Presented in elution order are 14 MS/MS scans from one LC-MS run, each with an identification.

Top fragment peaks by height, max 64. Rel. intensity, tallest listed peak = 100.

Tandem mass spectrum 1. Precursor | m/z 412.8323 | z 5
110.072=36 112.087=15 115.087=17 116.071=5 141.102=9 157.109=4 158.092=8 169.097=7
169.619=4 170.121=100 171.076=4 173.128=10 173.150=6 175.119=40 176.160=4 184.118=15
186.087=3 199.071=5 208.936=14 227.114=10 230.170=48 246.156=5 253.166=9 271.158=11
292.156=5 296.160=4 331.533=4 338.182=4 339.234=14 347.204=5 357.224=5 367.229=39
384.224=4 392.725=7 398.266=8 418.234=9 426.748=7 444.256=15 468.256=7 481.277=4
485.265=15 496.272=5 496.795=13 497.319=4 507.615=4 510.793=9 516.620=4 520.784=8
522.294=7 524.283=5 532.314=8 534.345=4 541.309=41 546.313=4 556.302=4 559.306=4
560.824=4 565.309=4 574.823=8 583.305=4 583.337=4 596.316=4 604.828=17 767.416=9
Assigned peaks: y1+ +R = 175.119, y2+ +A = 246.156, y3+ +T = 347.204, y4+ +P = 444.256, y5+ +P = 541.309, y5++ = 271.158, y7++ +SR = 392.725, y9++ +GQ = 485.265, y10++ +A = 520.784, y11++ +A = 556.302, y12++ +P = 604.828, y15+++ +SLR = 522.294, y16+++ +E = 565.309, b1+ +(+229.16)-H = 367.229, b1++ = 184.118, b2+ +E = 496.272, b3+ +S = 583.305, b3++ = 292.156, b5++ +LR = 426.748, b7++ +PA = 510.793, b8++ +A = 546.313, b9++ +G = 574.823, y1-H2O+ = 157.109, y1-NH3+ = 158.092, y5-NH3+ = 524.283, y7-NH3+ = 767.416, y12-NH3++ = 596.316, b5-NH3++ = 418.234, a1+ = 339.234, internal PA-CO = 141.102, internal PA = 169.097, internal GQ = 186.087, internal PPT = 296.160, internal SLR = 357.224, immonium H = 110.072, immonium R-NH3 = 112.087, whole tag = 230.170
Putative peptide: (+229.16)-HESLRPAAGQSRPPTAR (0.99)
Calculated monoisotopic mass: 2059.1238 Da
Share of listed intensity explained: 63%
Bond coverage: 14 of 16
Taxon: Homo sapiens

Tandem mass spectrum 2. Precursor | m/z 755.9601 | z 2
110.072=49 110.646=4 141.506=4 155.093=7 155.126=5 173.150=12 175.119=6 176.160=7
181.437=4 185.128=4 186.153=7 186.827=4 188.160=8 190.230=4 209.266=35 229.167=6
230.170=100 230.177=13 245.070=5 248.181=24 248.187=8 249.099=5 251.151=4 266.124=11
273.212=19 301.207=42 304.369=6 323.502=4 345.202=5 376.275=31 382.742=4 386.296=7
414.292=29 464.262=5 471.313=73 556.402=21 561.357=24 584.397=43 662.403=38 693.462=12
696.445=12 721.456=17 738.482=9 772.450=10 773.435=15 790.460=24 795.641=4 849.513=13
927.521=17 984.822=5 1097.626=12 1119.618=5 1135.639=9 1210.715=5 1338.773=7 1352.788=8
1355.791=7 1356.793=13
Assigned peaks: y1+ +K(+229.16) = 376.275, y3+ +GQ = 561.357, y4+ +T = 662.403, y5+ +Q = 790.460, y6+ +H = 927.521, y6++ = 464.262, y8+ +GI = 1097.626, y9+ +L = 1210.715, b1+ +(+229.16)-A = 301.207, b2+ +L = 414.292, b3+ +G = 471.313, b4+ +I = 584.397, b5+ +H = 721.456, b6+ +Q = 849.513, b9+ +TGQ = 1135.639, y5-H2O+ = 772.450, y5-NH3+ = 773.435, a1+ = 273.212, a2+ = 386.296, a4+ = 556.402, a5+ = 693.462, internal IH = 251.151, internal HQ = 266.124, immonium H = 110.072, whole tag = 230.170
Putative peptide: (+229.16)-ALGIHQTGQK(+229.16) (0.99)
Calculated monoisotopic mass: 1509.9033 Da
Share of listed intensity explained: 71%
Bond coverage: 8 of 9
Taxon: Homo sapiens

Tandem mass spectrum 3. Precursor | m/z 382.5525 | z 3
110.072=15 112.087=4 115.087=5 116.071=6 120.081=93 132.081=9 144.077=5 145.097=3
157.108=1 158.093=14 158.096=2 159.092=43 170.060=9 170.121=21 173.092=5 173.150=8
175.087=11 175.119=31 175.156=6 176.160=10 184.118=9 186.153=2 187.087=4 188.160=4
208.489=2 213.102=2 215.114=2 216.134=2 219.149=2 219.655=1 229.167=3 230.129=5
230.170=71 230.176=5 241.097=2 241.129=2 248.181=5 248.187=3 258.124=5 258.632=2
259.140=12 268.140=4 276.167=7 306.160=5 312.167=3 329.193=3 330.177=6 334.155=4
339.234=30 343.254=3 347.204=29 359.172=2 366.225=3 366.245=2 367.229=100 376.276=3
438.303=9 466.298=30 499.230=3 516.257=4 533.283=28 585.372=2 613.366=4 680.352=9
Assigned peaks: y1+ +R = 175.119, y2+ +T = 276.167, y3+ +A = 347.204, y4+ +W = 533.283, y5+ +F = 680.352, b1+ +(+229.16)-H = 367.229, b1++ = 184.118, b2+ +V = 466.298, b3+ +F = 613.366, y1-H2O+ = 157.108, y1-NH3+ = 158.093, y2-NH3+ = 259.140, y3-H2O+ = 329.193, y3-NH3+ = 330.177, y4-NH3+ = 516.257, y4-NH3++ = 258.632, a1+ = 339.234, a2+ = 438.303, a3+ = 585.372, internal AT-CO = 145.097, internal AT = 173.092, internal WA-CO = 230.129, internal WA = 258.124, internal FW-CO = 306.160, internal FW = 334.155, internal WAT = 359.172, immonium H = 110.072, immonium R-NH3 = 112.087, immonium F = 120.081, immonium W = 159.092, whole tag = 230.170
Putative peptide: (+229.16)-HVFWATR (0.99)
Calculated monoisotopic mass: 1144.6345 Da
Share of listed intensity explained: 79%
Bond coverage: 6 of 6
Taxon: Homo sapiens

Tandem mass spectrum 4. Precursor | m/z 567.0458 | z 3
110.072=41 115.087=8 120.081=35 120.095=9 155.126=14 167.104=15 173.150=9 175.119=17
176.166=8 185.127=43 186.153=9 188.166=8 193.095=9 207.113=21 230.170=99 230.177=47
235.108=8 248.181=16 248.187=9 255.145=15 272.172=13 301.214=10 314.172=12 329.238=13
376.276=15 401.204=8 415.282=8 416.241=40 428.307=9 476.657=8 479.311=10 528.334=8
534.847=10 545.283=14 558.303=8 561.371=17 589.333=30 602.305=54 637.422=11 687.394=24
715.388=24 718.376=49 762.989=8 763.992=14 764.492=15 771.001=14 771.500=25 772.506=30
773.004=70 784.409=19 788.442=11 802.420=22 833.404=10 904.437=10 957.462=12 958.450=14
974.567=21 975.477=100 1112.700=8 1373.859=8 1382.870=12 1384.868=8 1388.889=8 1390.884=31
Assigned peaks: y1+ +R = 175.119, y2+ +P = 272.172, y7+ = 1112.700, b3++ +(+229.16)-K(+229.16)LE = 415.282, b4++ +Q = 479.311, y2-NH3+ = 255.145, parent-NH3+++ = 561.371, whole tag = 230.170
Putative peptide: (+229.16)-K(+229.16)LEQLK(+229.16)PR (0.90)
Calculated monoisotopic mass: 1698.1125 Da
Share of listed intensity explained: 14%
Bond coverage: 5 of 7

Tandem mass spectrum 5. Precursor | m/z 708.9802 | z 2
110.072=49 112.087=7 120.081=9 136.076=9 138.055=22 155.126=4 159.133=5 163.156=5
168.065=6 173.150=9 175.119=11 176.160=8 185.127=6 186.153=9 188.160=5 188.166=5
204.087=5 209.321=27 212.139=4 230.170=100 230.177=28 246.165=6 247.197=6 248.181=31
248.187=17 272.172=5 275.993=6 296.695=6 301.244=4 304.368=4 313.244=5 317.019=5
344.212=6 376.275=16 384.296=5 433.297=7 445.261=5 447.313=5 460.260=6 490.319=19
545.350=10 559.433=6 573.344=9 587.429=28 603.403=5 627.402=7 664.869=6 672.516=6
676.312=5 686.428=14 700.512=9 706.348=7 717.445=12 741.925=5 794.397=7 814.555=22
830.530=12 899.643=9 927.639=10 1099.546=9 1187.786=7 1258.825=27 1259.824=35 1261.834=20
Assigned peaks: y1+ +K(+229.16) = 376.275, y2+ +G = 433.297, y3+ +G = 490.319, y4+ +I = 603.403, y5+ +N = 717.445, y6+ +L = 830.530, b1+ +(+229.16)-K(+229.16) = 587.429, b2+ +L = 700.512, b3+ +N = 814.555, b4+ +I = 927.639, a1+ = 559.433, a2+ = 672.516, a4+ = 899.643, whole tag = 230.170
Putative peptide: (+229.16)-K(+229.16)LNIGGK(+229.16) (0.99)
Calculated monoisotopic mass: 1415.9433 Da
Share of listed intensity explained: 33%
Bond coverage: 6 of 6
Taxon: Homo sapiens

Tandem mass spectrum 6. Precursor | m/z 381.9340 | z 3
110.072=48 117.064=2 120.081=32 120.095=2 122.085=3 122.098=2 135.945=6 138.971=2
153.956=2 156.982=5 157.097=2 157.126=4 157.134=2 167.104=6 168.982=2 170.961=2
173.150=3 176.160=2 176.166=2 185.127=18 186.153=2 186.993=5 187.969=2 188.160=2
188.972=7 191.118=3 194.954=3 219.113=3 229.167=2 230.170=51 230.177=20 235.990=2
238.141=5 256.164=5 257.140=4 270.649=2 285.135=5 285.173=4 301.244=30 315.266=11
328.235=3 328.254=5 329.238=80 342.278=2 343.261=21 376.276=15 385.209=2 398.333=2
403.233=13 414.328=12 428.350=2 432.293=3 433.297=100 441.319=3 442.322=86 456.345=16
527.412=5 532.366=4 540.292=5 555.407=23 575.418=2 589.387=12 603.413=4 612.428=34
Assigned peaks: y1+ +K(+229.16) = 376.276, y2+ +G = 433.297, y3+ +V = 532.366, y4+ +G = 589.387, b1+ +(+229.16)-V = 329.238, b2+ +L = 442.322, b3+ +I = 555.407, b4+ +G = 612.428, a1+ = 301.244, a2+ = 414.328, a3+ = 527.412, internal GV = 157.097, whole tag = 230.170
Putative peptide: (+229.16)-VLIGVGK(+229.16) (0.99)
Calculated monoisotopic mass: 1142.7793 Da
Share of listed intensity explained: 59%
Bond coverage: 6 of 6
Taxon: Homo sapiens

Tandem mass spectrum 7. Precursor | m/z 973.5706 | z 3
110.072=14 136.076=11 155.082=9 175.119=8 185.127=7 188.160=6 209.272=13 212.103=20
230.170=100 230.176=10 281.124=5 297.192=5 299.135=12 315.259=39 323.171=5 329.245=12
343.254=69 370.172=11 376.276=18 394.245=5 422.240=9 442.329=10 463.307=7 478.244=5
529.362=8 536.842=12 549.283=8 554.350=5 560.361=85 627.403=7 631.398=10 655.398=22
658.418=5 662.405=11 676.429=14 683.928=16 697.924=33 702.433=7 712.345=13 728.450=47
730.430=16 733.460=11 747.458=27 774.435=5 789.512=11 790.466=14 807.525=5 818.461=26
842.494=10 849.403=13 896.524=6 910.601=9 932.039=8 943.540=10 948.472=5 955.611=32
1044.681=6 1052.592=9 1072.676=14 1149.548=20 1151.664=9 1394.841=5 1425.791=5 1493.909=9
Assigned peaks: y1+ +K(+229.16) = 376.276, y2+ +S = 463.307, y3+ +P = 560.361, y4+ +A = 631.398, y5+ +P = 728.450, y6+ +N = 842.494, y7+ +T = 943.540, y12+ = 1425.791, b1+ +(+229.16)-L = 343.254, b6+ = 1072.676, b6++ = 536.842, b9++ +PPG = 662.405, b10+ +A = 1394.841, b10++ = 697.924, b11+ +V = 1493.909, b11++ = 747.458, b14++ +PSN = 896.524, b15++ +A = 932.039, a1+ = 315.259, a6+ = 1044.681, internal PG = 155.082, internal AL = 185.127, internal NP = 212.103, internal PSN-H2O = 281.124, internal PSN = 299.135, internal PPGA = 323.171, internal PSNA = 370.172, internal PPGAV = 422.240, internal PTSSK(+229.16) = 730.430, whole tag = 230.170
Putative peptide: (+229.16)-LPTSSK(+229.16)PPGAVPSNALTNPAPSK(+229.16) (0.99)
Calculated monoisotopic mass: 2917.6845 Da
Share of listed intensity explained: 63%
Bond coverage: 14 of 22
Taxon: Homo sapiens

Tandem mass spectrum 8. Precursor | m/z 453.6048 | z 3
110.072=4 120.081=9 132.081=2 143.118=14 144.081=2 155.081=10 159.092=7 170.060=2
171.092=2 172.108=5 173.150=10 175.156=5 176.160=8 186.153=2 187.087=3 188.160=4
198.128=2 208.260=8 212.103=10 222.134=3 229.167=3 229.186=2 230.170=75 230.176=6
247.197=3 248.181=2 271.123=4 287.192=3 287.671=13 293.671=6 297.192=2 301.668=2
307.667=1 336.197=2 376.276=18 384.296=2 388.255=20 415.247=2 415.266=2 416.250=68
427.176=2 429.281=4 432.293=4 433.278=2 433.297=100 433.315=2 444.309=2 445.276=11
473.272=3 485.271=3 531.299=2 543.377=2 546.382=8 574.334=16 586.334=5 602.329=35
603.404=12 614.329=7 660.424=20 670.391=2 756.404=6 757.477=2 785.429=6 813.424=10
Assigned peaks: y1+ +K(+229.16) = 376.276, y2+ +G = 433.297, y3+ +L = 546.382, y4+ +G = 603.404, y5+ +G = 660.424, y6+ +P = 757.477, b1+ +(+229.16)-W = 416.250, b2+ +W = 602.329, b4+ +PG = 756.404, b5+ +G = 813.424, a1+ = 388.255, a2+ = 574.334, a5+ = 785.429, internal PG = 155.081, internal PGG = 212.103, immonium W = 159.092, whole tag = 230.170
Putative peptide: (+229.16)-WWPGGLGK(+229.16) (0.99)
Calculated monoisotopic mass: 1357.7912 Da
Share of listed intensity explained: 69%
Bond coverage: 7 of 7
Taxon: Homo sapiens

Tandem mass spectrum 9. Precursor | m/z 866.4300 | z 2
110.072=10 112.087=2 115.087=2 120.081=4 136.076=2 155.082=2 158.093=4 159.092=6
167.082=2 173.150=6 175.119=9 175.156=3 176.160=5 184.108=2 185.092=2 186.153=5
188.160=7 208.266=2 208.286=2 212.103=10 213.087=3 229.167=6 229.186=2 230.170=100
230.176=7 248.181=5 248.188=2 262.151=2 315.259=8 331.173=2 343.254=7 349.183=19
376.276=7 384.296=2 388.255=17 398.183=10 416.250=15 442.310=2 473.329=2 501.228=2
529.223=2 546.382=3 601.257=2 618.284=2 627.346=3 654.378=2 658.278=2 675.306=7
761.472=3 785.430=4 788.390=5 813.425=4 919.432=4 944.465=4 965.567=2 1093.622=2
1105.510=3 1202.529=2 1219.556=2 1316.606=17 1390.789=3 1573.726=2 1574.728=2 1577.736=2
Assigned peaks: y1+ +R = 175.119, y2+ +S = 262.151, y3+ +S = 349.183, y6+ +GPD = 618.284, y7+ +G = 675.306, y8+ +I = 788.390, y9+ +M = 919.432, y10+ +W = 1105.510, y11+ +N = 1219.556, y12+ +P = 1316.606, b1+ +(+229.16)-W = 416.250, b3+ +PN = 627.346, b4+ +W = 813.425, b5+ +M = 944.465, y1-NH3+ = 158.093, y3-H2O+ = 331.173, y6-NH3+ = 601.257, y7-NH3+ = 658.278, y11-NH3+ = 1202.529, a1+ = 388.255, a4+ = 785.430, internal GGP = 212.103, internal PNW = 398.183, internal PNWM = 529.223, immonium R-NH3 = 112.087, immonium W = 159.092, whole tag = 230.170
Putative peptide: (+229.16)-WPNWMIGGPDSSR (0.99)
Calculated monoisotopic mass: 1730.8402 Da
Share of listed intensity explained: 66%
Bond coverage: 10 of 12
Taxon: Homo sapiens
Probably mixed in: (+229.16)-LPSLGAGFSQGLK(+229.16) [z=2] - y1+ = 376.276, y3+ = 546.382, y5+ = 761.472, y7+ = 965.567, y9+ = 1093.622, y12+ = 1390.789

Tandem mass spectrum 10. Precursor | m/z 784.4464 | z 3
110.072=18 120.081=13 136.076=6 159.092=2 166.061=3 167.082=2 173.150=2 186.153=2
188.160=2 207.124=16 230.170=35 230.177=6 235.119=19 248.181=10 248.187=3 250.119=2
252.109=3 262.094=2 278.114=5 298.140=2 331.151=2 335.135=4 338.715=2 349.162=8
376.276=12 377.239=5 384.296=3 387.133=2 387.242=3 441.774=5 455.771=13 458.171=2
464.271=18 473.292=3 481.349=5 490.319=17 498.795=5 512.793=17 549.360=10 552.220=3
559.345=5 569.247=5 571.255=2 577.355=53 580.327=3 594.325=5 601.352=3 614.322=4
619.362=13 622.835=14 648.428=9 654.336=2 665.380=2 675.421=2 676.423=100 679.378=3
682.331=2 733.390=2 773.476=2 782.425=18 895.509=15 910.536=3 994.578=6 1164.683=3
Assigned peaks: y1+ +K(+229.16) = 376.276, y2+ +N = 490.319, y3+ +E = 619.362, y4+ +Y = 782.425, y5+ +L = 895.509, y6+ +V = 994.578, y8+ +GL = 1164.683, b1+ +(+229.16)-F = 377.239, b2+ +S = 464.271, b3+ +L = 577.355, b4+ +V = 676.423, b5+ +P = 773.476, b6+ +H = 910.536, b6++ = 455.771, b7++ +N = 512.793, b8++ +Y = 594.325, b9++ +G = 622.835, b10++ +L = 679.378, y2-NH3+ = 473.292, y3-H2O+ = 601.352, b3-H2O+ = 559.345, b9-NH3++ = 614.322, a3+ = 549.360, a4+ = 648.428, internal PH-CO = 207.124, internal PH = 235.119, internal NY-CO = 250.119, internal HN = 252.109, internal NY = 278.114, internal NYG = 335.135, internal PHN = 349.162, internal PHNYG = 569.247, internal PHNYGL = 682.331, immonium H = 110.072, immonium F = 120.081, immonium Y = 136.076, whole tag = 230.170
Putative peptide: (+229.16)-FSLVPHNYGLVLYENK(+229.16) (0.99)
Calculated monoisotopic mass: 2350.3091 Da
Share of listed intensity explained: 86%
Bond coverage: 15 of 15
Taxon: Homo sapiens

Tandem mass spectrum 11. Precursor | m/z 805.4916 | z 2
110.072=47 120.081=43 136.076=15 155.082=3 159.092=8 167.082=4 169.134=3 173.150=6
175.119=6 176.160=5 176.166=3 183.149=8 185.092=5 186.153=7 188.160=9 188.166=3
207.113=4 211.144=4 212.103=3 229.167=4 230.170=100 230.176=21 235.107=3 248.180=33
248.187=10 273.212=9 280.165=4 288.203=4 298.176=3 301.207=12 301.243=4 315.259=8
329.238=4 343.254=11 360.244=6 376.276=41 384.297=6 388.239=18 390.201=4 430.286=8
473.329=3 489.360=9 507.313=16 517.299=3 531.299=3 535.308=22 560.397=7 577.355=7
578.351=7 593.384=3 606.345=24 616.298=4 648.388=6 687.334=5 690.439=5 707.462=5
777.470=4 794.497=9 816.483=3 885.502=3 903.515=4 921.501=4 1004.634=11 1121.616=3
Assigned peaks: y1+ +K(+229.16) = 376.276, y2+ +I = 489.360, y3+ +A = 560.397, y4+ +F = 707.462, y5+ +S = 794.497, y7+ +PI = 1004.634, b1+ +(+229.16)-A = 301.207, b2+ +S = 388.239, b3+ +F = 535.308, b4+ +A = 606.345, b6+ +PI = 816.483, b7+ +S = 903.515, b9+ +FA = 1121.616, y4-NH3+ = 690.439, y5-NH3+ = 777.470, b3-H2O+ = 517.299, b7-H2O+ = 885.502, a1+ = 273.212, a2+ = 360.244, a3+ = 507.313, a4+ = 578.351, internal PIS-H2O = 280.165, internal PIS = 298.176, immonium F = 120.081, whole tag = 230.170
Putative peptide: (+229.16)-ASFAPISFAIK(+229.16) (0.99)
Calculated monoisotopic mass: 1608.9645 Da
Share of listed intensity explained: 55%
Bond coverage: 9 of 10
Taxon: Homo sapiens

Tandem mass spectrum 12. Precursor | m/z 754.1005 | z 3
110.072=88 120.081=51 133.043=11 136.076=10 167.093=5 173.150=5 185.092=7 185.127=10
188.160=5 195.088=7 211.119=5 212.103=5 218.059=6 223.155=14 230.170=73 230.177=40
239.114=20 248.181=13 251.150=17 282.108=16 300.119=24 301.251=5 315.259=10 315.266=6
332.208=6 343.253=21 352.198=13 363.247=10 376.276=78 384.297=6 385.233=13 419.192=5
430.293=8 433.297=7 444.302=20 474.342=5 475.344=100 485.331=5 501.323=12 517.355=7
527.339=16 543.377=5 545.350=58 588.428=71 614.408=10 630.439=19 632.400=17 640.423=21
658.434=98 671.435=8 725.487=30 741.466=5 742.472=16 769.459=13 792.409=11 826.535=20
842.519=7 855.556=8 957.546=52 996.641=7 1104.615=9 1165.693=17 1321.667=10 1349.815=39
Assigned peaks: y1+ +K(+229.16) = 376.276, y2+ +V = 475.344, y3+ +L = 588.428, y4+ +H = 725.487, y4++ = 363.247, y5+ +T = 826.535, y7+ +GL = 996.641, b1+ +(+229.16)-L = 343.253, b2+ +T = 444.302, b3+ +T = 545.350, b4+ +L = 658.434, b6+ +PS = 842.519, b7+ +D = 957.546, b8+ +F = 1104.615, b10+ +C(+57.02)G = 1321.667, b3-H2O+ = 527.339, b4-H2O+ = 640.423, a1+ = 315.259, a3+ = 517.355, a4+ = 630.439, internal PS = 185.092, internal TH-CO = 211.119, internal C(+57.02)G = 218.059, internal HL-CO = 223.155, internal TH = 239.114, internal HL = 251.150, internal PSD-H2O = 282.108, internal PSD = 300.119, internal LTH = 352.198, immonium H = 110.072, immonium F = 120.081, immonium C(cam) = 133.043, whole tag = 230.170
Putative peptide: (+229.16)-LTTLPSDFC(+57.02)GLTHLVK(+229.16) (0.99)
Calculated monoisotopic mass: 2259.2703 Da
Share of listed intensity explained: 76%
Bond coverage: 14 of 15
Taxon: Homo sapiens

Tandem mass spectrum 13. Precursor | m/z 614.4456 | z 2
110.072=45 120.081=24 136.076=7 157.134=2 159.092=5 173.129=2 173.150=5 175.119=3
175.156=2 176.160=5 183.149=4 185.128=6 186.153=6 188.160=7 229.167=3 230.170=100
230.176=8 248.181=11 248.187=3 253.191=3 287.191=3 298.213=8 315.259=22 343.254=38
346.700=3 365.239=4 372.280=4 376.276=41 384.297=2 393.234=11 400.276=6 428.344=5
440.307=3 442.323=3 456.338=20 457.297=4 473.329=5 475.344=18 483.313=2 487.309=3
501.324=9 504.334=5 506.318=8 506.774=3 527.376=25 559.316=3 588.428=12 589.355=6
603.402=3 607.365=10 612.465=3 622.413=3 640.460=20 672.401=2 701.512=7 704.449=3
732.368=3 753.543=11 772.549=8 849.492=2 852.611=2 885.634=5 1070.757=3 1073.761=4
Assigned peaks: y1+ +K(+229.16) = 376.276, y2+ +V = 475.344, y3+ +L = 588.428, y4+ +L = 701.512, y5+ +A = 772.549, y6+ +I = 885.634, b1+ +(+229.16)-L = 343.254, b2+ +I = 456.338, b3+ +A = 527.376, b4+ +L = 640.460, b5+ +L = 753.543, b6+ +V = 852.611, a1+ = 315.259, a2+ = 428.344, a4+ = 612.465, internal IAL = 298.213, whole tag = 230.170
Putative peptide: (+229.16)-LIALLVK(+229.16) (0.99)
Calculated monoisotopic mass: 1226.8732 Da
Share of listed intensity explained: 56%
Bond coverage: 6 of 6
Taxon: Homo sapiens

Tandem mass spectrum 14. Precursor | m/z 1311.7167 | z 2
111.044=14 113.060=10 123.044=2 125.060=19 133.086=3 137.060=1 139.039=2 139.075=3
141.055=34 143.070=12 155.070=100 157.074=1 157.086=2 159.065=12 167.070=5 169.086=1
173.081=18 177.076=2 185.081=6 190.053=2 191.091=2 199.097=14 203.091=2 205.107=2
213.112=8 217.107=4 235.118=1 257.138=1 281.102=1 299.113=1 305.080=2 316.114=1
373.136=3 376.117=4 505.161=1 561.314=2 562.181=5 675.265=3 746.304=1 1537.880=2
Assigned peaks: y4+ = 561.314, y14+ = 1537.880, b1+ +(+42.01)-M(+15.99) = 190.053, b2+ +D = 305.080, b3+ +A = 376.117, b4+ +E = 505.161, b5+ +G = 562.181, b6+ +L = 675.265, b7+ +A = 746.304
Putative peptide: (+42.01)-M(+15.99)DAEGLALLLPPVTLAALVDSWLR (0.90)
Calculated monoisotopic mass: 2621.4139 Da
Share of listed intensity explained: 7%
Bond coverage: 9 of 23
Taxon: Homo sapiens

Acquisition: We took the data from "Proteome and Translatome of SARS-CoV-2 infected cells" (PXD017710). The sample originates from Homo sapiens. Conditions of this sample: run type: fraction series; material: cells; fraction: 8. Protease: trypsin. Instrument and fragmentation method: Q Exactive HF, HCD.